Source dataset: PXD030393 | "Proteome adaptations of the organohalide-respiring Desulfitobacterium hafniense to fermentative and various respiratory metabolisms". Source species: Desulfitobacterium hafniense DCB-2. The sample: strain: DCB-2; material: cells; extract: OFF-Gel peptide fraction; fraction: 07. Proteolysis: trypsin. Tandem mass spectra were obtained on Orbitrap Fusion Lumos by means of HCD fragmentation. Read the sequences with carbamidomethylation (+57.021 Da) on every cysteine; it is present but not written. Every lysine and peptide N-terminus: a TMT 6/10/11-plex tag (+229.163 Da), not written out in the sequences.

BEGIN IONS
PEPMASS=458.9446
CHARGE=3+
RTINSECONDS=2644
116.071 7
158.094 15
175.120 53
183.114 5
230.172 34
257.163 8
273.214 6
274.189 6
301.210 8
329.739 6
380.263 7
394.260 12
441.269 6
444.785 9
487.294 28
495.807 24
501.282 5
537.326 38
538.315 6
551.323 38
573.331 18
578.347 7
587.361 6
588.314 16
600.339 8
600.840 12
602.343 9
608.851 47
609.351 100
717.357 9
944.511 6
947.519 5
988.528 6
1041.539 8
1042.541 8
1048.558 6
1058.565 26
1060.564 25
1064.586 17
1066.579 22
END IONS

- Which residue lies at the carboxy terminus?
  That is arginine (R).

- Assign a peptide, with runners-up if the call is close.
  #1 AKEEGQVR, probability 0.99

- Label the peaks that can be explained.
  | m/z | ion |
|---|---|
| 175.120 | y1 |
| 274.189 | y2 |
| 588.314 | y5 |
| 717.357 | y6 |
| 301.210 | b1 |
| 329.739 | b2^2 |
| 394.260 | b3^2 |
| 487.294 | b5^2 |
| 551.323 | b6^2 |
| 158.094 | y1-17 |
| 257.163 | y2-17 |
| 273.214 | a1 |
| 230.172 | cleaved tag |

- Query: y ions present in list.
  y1, y2, y5 and y6.